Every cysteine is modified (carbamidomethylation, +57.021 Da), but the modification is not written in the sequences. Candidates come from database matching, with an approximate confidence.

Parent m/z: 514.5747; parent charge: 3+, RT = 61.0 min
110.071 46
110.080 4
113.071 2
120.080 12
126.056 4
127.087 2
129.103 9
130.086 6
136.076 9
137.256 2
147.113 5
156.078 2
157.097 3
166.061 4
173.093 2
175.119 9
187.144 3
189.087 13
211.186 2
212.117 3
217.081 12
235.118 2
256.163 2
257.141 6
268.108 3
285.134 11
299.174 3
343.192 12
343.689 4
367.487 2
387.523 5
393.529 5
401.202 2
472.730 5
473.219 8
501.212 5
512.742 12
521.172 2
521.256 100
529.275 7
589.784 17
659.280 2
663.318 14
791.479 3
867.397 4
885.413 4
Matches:
1) SEFHPGSDRPQER (prob. 99%)
PTMs: none | Chemical formula: C64H96N22O23 | Theoretical neutral mass: 1540.7019 Da | Bonds covered: 7 of 12 | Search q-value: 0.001 | Protein: Nuclear receptor corepressor 1 (Ncor1, Q60974) | Taxon: Mus musculus | Precursor neutral mass: 1540.702 Da
Ions assigned: 110.071 (Imm-H); 120.080 (Imm-F); 175.119 (y1); 189.087 (a2); 217.081 (b2); 235.118 (int. HP); 257.141 (int. FH-CO); 285.134 (int. FH); 343.192 (y5++); 393.529 (y10+++); 472.730 (y8++); 501.212 (b4); 512.742 (y9-NH3++); 521.256 (y9++); 529.275 (y4); 589.784 (y10++); 663.318 (y11++)

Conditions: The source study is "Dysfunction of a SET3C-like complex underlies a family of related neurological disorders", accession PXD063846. Source organism: Mus musculus. Conditions of this sample: strain: Flp-In T-REx 293; material: cells; genotype: TBLR1 knockout; treatment: bait: wild-type TBLR1-mCherry. The proteins were cleaved with trypsin. Fragmentation: HCD.